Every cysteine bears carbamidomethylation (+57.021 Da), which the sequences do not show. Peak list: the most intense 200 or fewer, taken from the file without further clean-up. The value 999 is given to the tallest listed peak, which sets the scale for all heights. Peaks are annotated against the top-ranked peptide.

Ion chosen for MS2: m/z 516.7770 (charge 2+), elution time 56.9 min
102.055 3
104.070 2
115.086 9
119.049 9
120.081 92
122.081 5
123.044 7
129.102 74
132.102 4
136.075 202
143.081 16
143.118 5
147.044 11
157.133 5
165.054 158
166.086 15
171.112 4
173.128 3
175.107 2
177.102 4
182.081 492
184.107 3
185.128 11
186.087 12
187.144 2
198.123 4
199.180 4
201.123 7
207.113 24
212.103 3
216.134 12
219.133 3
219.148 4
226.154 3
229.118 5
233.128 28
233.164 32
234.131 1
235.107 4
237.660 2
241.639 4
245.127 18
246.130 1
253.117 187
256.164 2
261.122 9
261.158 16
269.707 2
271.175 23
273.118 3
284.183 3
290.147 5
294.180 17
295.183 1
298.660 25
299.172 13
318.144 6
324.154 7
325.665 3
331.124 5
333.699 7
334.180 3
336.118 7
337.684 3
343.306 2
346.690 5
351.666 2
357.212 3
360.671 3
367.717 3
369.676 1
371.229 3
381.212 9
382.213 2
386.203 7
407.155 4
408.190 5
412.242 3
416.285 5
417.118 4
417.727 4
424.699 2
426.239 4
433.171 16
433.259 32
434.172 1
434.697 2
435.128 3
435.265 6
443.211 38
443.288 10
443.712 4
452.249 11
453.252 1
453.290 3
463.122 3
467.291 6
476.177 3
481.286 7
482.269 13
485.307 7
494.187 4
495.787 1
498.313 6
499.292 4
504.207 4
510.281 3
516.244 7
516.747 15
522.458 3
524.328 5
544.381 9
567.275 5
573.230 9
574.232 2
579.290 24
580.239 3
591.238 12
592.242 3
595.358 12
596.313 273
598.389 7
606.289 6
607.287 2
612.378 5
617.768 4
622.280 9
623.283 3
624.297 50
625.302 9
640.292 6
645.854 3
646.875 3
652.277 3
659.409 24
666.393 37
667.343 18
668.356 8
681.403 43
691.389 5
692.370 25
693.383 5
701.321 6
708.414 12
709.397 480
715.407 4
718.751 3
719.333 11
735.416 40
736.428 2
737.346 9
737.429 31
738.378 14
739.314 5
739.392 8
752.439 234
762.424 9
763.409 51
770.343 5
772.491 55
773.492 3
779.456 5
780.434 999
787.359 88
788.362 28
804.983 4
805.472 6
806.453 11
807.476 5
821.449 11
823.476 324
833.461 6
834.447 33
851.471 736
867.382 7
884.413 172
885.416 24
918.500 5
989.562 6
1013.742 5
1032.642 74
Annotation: 115.086 = internal AA-CO, 136.075 = Y immonium, 143.081 = internal AA, 157.133 = internal LA-CO, 182.081 = y1, 184.107 = a2, 185.128 = internal LA, 201.123 = internal LD-CO, 212.103 = b2, 229.118 = internal LD, 235.107 = y2-H2O, 253.117 = y2, 256.164 = internal LAA, 290.147 = b5-NH3++, 298.660 = b5++, 324.154 = y3, 346.690 = b6-NH3++, 417.727 = b8-NH3++, 426.239 = b8++, 453.290 = a4, 481.286 = b4, 482.269 = internal PRLD, 579.290 = b5-NH3, 595.358 = internal PRLDL, 596.313 = b5, 666.393 = internal PRLDLA, 681.403 = a6, 691.389 = b6-H2O, 692.370 = b6-NH3, 709.397 = b6, 752.439 = a7, 762.424 = b7-H2O, 763.409 = b7-NH3, 780.434 = b7, 821.449 = y7, 823.476 = a8, 833.461 = b8-H2O, 834.447 = b8-NH3, 851.471 = b8, 918.500 = y8
Proposed peptide: NPRLDLAAY - 0.99
Modifications: none
Elemental formula: C46H73N13O14
Monoisotopic mass: 1031.5400 Da
Matched intensity: 71%
Backbone bonds with an ion: 7 of 8
Source protein: Nuclear pore membrane glycoprotein 210 (NUP210, Q8TEM1)
Measured neutral mass: 1031.539 Da
Apparently also in the isolation window: FLLDKKIGV (2+, m/z 516.83): 175.107 = y2, 261.158 = b2, 416.285 = y4, 544.381 = y5, 659.409 = y6, 772.491 = y7

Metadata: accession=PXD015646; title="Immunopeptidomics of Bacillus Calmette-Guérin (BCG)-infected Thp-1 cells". Recorded for this sample: organism: Homo sapiens infected with Mycobacterium bovis BCG; strain: THP-1; material: macrophage-like cells (PMA-differentiated); treatment: infection with BCG-GFP; extract: HLA class I-bound peptides (W6/32 immunoprecipitation); fraction: pooled odd HPLC fractions. The peptides were measured without protease digestion. Acquisition instrument: Orbitrap Fusion Lumos.